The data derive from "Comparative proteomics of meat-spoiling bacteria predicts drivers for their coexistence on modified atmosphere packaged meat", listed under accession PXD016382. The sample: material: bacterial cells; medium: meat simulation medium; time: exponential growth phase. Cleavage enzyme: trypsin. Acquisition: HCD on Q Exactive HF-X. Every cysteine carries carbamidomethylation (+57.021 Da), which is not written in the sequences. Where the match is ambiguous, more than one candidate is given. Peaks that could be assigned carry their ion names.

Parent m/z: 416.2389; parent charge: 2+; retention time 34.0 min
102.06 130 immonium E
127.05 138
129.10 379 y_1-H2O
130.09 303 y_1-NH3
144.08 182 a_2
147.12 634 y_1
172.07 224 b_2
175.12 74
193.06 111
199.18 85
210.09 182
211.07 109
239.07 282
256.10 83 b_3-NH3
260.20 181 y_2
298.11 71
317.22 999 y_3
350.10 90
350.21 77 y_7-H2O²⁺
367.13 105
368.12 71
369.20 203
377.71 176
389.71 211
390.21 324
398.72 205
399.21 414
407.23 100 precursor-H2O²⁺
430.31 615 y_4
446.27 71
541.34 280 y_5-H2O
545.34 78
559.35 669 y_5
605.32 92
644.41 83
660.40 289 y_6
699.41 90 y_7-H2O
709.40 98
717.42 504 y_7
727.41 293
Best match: NGTELGLK
Assignment confidence: secure, 99%
Runners-up: -
Mods: none | Precursor mass error: +16.2 ppm | Matched intensity: 62% | Cleavages seen: 7 of 7 | Protein match: Adenylate kinase (adk, A0A1D2KD15) | Species: Brochothrix thermosphacta | Neutral mass: 830.463 Da | Residues whose order the peaks leave open: none